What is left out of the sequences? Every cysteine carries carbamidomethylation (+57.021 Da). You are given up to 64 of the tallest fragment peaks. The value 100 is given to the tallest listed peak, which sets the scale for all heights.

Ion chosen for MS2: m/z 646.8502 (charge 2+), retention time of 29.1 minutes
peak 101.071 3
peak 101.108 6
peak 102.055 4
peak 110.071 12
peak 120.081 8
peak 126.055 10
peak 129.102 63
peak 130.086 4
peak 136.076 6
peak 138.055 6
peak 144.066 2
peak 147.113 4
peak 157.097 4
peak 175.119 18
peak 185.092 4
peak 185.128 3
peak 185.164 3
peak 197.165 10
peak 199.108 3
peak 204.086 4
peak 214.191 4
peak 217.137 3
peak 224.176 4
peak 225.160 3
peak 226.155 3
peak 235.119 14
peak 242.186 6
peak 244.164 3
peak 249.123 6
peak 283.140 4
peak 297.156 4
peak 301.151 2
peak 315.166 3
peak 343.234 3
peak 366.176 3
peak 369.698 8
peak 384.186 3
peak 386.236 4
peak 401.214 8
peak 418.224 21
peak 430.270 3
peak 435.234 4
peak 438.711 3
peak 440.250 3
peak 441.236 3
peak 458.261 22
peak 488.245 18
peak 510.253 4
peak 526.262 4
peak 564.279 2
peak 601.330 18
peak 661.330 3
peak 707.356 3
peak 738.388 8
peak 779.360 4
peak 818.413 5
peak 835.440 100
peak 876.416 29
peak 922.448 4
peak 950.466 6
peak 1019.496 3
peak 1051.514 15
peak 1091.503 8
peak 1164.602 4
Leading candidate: KITDPHLSPER
Confidence: 0.99
Modified residues: none | Chemical formula: C56H93N17O18 | Explained intensity: 60% | Cleavages seen: 9 of 10 | Protein match: Inactive ribonuclease-like protein 9 (JEQ12_017984, A0A836D054) | Protein positions: 318-328 | Specificity: one end was not made by the enzyme
Interpreted peaks: 175.119 y1; 401.214 y3; 488.245 y4; 601.330 y5; 738.388 y6; 369.698 y6++; 835.440 y7; 418.224 y7++; 950.466 y8; 1051.514 y9; 526.262 y9++; 1164.602 y10; 242.186 b2; 343.234 b3; 458.261 b4; 384.186 y3-NH3; 818.413 y7-NH3; 224.176 b2-H2O; 225.160 b2-NH3; 440.250 b4-H2O; 441.236 b4-NH3; 101.108 a1; 214.191 a2; 157.097 SP-CO internal; 185.092 SP internal; 235.119 PH internal; 435.234 PHLS internal; 661.330 PHLSPE internal; 102.055 immonium E; 110.071 immonium H

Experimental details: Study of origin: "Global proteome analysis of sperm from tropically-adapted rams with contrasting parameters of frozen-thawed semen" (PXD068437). Taxonomy: Ovis aries. Sample details: strain: hair sheep. The proteins had been digested by trypsin. Measured on Q Exactive Plus.